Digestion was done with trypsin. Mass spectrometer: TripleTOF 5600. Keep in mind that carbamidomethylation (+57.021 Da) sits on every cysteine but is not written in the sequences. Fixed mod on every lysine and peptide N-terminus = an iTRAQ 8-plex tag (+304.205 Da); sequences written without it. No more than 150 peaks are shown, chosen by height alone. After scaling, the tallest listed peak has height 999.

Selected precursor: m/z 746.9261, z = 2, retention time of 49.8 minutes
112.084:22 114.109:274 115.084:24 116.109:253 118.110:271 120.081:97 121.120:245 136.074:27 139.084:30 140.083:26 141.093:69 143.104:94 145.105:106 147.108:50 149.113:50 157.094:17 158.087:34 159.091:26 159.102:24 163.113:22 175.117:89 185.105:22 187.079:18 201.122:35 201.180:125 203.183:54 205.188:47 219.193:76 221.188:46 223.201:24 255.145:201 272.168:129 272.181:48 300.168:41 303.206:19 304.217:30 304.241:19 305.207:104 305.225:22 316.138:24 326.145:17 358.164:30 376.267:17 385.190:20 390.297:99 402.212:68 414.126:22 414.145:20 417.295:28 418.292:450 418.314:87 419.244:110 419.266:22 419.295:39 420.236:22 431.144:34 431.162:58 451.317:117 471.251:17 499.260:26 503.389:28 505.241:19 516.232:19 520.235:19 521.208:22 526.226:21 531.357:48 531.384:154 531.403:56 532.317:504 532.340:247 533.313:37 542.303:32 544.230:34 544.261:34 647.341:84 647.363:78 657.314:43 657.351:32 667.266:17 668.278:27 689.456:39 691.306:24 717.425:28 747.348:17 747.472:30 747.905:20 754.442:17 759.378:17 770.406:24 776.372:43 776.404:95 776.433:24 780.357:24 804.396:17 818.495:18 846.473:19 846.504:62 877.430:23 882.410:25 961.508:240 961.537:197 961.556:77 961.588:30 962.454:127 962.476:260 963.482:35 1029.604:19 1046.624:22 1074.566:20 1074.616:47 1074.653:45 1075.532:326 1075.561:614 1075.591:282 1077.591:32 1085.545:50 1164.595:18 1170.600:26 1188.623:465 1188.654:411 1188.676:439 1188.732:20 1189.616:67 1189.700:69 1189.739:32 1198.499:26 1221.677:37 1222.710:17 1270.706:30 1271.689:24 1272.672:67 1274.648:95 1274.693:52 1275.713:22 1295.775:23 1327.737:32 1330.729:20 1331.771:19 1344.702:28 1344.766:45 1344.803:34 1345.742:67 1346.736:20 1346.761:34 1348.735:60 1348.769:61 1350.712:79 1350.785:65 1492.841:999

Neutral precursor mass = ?
1491.838 Da, where the mass equals 2 times (m/z − 1.00728).

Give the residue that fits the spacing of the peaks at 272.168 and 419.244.
The difference is 147.076, which corresponds to phenylalanine (F), residue mass 147.068.

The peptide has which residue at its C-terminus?
R, that is, arginine.

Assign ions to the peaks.
175.117 y1 +R, 272.168 y2 +P, 419.244 y3 +F, 532.317 y4 +I, 647.341 y5 +D, 776.404 y6 +E, 962.476 y7 +W, 1075.561 y8 +I, 418.292 b1 +I, 531.384 b2 +I, 846.504 b4 +WE, 961.537 b5 +D, 1074.616 b6 +I, 1221.677 b7 +F, 255.145 y2-NH3, 402.212 y3-NH3, 759.378 y6-NH3, 390.297 a1, 503.389 a2, 689.456 a3, 1046.624 a6, 1492.841 parent, 358.164 int EDI, 114.109 tag reporter, 116.109 tag reporter, 118.110 tag reporter, 121.120 tag reporter, 963.482 y7 isotope

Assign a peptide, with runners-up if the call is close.
#1 IIWEDIFPR (99%)